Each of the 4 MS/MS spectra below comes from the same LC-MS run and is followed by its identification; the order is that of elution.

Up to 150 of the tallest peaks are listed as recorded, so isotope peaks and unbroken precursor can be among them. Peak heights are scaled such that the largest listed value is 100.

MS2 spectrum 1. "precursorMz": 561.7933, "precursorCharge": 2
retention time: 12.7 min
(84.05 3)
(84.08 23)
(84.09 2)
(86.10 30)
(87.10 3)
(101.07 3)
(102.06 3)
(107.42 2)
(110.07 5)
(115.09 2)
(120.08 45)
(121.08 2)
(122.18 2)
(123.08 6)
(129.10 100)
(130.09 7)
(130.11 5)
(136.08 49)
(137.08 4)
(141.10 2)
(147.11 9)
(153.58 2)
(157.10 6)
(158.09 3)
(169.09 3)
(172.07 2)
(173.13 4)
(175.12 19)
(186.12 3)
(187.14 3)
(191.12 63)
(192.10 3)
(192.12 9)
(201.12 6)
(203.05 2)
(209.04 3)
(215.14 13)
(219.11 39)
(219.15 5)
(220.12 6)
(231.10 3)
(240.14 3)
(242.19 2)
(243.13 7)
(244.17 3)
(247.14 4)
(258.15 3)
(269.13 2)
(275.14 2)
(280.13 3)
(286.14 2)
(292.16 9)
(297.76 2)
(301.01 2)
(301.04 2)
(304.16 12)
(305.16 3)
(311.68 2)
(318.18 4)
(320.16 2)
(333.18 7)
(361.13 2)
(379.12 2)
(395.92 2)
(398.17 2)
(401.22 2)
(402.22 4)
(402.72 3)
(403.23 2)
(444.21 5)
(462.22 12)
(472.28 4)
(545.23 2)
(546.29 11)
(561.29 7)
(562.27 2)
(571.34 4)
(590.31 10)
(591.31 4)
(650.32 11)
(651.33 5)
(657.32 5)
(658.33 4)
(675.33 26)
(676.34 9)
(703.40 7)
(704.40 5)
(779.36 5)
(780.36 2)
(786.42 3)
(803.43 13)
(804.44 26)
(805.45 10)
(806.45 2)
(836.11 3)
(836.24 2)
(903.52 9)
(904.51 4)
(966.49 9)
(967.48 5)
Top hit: GVYKELEER (99%)
Ions assigned:
129.10 a2
136.08 Imm-Y
86.10 Imm-L/I
675.33 y5
84.08 Imm-K-NH3
175.12 y1
803.43 y6
304.16 y2
546.29 y4
292.16 a3
676.34 y5 isotope
966.49 y7
157.10 b2
657.32 y5-H2O
130.11 a2 isotope
137.08 Imm-Y isotope
402.22 y6²⁺
84.05 Imm-E-H2O
102.06 Imm-E
158.09 y1-NH3
402.72 y6²⁺ isotope
87.10 Imm-L/I isotope
305.16 y2 isotope
320.16 b3
Likely interfering peptide: AFVTLKEGEK (2+, m/z 561.31): y1 147.11, b2 219.11, b3 318.18, y3 333.18, y4 462.22, y5 590.31, y6 703.40, y7 804.44, y8 903.52

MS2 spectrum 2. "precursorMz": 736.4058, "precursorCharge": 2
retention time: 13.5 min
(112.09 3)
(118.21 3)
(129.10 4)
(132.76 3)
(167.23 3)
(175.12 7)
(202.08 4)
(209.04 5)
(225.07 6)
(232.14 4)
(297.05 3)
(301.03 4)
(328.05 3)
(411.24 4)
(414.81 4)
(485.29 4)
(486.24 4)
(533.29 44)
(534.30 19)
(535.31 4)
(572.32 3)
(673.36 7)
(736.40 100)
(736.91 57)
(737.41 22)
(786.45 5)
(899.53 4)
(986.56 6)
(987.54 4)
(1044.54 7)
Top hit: SNQRSLITSGPVGR (99%)
Ions assigned:
736.40 parent²⁺
736.91 parent²⁺ isotope
737.41 parent²⁺ 2nd isotope
175.12 y1
1044.54 b10
673.36 y7
986.56 y10
786.45 y8
485.29 y5
987.54 b9
899.53 y9
202.08 b2
486.24 b4
232.14 y2
411.24 y4-NH3
572.32 y6
112.09 Imm-R-NH3

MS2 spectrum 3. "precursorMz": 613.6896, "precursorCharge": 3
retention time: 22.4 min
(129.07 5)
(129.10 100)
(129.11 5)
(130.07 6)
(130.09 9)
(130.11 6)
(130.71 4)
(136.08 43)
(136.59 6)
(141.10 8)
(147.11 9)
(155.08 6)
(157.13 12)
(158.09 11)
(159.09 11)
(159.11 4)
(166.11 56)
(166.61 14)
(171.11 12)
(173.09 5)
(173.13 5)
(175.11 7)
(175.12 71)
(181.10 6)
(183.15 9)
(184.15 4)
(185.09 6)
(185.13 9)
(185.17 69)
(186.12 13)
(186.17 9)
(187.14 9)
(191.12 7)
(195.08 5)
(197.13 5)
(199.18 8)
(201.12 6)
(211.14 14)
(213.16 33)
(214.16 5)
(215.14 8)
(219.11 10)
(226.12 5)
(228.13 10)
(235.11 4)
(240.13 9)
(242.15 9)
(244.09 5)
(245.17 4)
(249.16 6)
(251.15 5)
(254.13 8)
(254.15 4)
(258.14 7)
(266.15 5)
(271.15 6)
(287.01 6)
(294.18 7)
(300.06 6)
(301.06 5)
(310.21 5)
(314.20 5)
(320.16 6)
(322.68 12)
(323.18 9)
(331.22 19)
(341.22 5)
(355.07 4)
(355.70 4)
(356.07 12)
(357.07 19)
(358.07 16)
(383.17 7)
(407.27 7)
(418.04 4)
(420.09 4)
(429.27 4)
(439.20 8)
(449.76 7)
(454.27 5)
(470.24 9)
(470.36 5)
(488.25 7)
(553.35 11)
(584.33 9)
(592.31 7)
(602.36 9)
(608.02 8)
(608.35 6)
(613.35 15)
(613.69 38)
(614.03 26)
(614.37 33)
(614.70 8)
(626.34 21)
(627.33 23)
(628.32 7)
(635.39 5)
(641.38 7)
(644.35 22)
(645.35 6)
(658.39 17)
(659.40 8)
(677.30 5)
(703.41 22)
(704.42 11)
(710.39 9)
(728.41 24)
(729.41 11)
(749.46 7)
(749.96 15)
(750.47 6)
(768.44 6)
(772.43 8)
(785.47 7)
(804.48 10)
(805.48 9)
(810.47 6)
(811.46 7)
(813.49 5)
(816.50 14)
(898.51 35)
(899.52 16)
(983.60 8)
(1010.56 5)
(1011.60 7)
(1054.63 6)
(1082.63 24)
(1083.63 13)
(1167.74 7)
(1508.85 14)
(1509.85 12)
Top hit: NRLVSASIGLAIPTDRR (99%)
Ions assigned:
175.12 y1
166.11 y2²⁺
613.69 parent³⁺
898.51 b9
614.03 parent³⁺ isotope
728.41 b7
1082.63 b11
627.33 y5-NH3
644.35 y5
626.34 y5-H2O
331.22 y2
899.52 b9 isotope
1508.85 b15
166.61 y2²⁺ isotope
1083.63 b11 isotope
322.68 y5²⁺
1509.85 b15 isotope
729.41 b7 isotope
158.09 y1-NH3
470.24 int(PTDR)
323.18 y5²⁺ isotope
240.13 int(VSA-H2O)
242.15 int(GLA)
254.13 b2-NH3
983.60 a10
608.02 parent-NH3³⁺
1011.60 b10
641.38 b6
449.76 b9²⁺
258.14 int(VSA)
608.35 parent-NH3³⁺ isotope
810.47 y7-H2O
271.15 b2
645.35 y5 isotope
314.20 y2-NH3
355.70 b7-H2O²⁺

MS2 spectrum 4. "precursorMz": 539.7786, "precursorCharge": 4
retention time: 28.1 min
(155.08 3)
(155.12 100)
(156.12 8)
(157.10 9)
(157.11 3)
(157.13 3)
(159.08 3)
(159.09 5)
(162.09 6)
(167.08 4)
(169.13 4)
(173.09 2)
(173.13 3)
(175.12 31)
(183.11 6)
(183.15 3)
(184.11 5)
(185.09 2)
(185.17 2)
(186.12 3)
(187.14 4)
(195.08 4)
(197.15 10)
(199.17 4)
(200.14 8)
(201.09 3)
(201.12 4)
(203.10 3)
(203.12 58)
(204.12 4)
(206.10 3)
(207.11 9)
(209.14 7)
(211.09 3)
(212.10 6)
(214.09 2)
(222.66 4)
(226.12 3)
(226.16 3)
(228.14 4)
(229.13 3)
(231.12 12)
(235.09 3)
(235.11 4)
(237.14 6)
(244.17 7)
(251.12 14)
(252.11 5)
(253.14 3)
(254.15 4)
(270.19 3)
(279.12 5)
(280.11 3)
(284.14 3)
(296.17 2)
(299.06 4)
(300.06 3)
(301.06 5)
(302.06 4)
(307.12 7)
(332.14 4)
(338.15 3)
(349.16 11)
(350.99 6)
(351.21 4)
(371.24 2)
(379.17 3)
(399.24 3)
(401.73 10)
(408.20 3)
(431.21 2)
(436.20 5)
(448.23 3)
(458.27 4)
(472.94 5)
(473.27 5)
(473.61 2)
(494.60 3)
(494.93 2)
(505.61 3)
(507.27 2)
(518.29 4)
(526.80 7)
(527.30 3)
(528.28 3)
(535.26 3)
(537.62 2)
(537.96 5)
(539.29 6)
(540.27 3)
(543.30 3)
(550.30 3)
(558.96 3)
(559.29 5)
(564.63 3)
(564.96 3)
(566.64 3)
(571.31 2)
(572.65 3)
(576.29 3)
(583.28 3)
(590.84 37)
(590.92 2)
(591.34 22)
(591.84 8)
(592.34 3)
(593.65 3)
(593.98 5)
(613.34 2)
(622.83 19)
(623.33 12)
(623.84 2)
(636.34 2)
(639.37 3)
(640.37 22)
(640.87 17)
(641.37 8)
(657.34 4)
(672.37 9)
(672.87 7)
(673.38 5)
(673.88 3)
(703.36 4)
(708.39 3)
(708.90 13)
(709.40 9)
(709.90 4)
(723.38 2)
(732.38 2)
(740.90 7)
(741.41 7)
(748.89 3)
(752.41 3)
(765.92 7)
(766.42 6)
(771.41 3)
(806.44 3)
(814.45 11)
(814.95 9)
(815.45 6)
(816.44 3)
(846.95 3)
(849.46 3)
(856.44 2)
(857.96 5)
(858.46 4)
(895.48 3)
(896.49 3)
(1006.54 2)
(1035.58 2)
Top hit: VMFSPNHVGAPWLEM[+15.9949]IRR (90%)
Ions assigned:
203.12 a2
590.84 y10-CH4SO²⁺
175.12 y1
591.34 y10-CH4SO²⁺ isotope
640.37 y11-CH4SO²⁺
622.83 y10²⁺
640.87 y11-CH4SO²⁺ isotope
708.90 y12-CH4SO²⁺
231.12 b2
623.33 y10²⁺ isotope
349.16 int(PNH)
709.40 y12-CH4SO²⁺ isotope
672.37 y11²⁺
591.84 y10-CH4SO²⁺ 2nd isotope
641.37 y11-CH4SO²⁺ 2nd isotope
740.90 y12²⁺
672.87 y11²⁺ isotope
741.41 y12²⁺ isotope
436.20 int(SPNH)
159.09 Imm-W
673.38 y11²⁺ 2nd isotope
593.98 y15³⁺ isotope
709.90 y12-CH4SO²⁺ 2nd isotope
228.14 int(VGA)
222.66 y3²⁺
204.12 a2 isotope
703.36 y5-NH3
226.12 int(GAP)
564.96 y14³⁺ isotope
816.44 y6-NH3
550.30 y8-NH3²⁺
592.34 y10-CH4SO²⁺ 3rd isotope
408.20 int(NHVG)
157.11 y1-H2O
576.29 int(PNHVGA)
564.63 y14³⁺
593.65 y15³⁺
673.88 y11²⁺ 3rd isotope
448.23 int(PNHV)
732.38 y12-NH3²⁺
296.17 y4²⁺
623.84 y10²⁺ 2nd isotope

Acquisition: Taxonomy: Nitrospira moscoviensis. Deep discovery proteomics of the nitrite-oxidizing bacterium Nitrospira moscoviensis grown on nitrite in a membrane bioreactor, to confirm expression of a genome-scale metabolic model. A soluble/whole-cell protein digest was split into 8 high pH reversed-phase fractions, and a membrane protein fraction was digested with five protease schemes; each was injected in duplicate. Sample details: strain: M-1; genome: NZ_CP011801.1; material: cells; medium: NOB mineral salts medium with nitrite; setting: membrane bioreactor, steady state; extract: membrane protein fraction (DDM solubilised). Digested with trypsin. Tandem mass spectra were obtained on Q Exactive.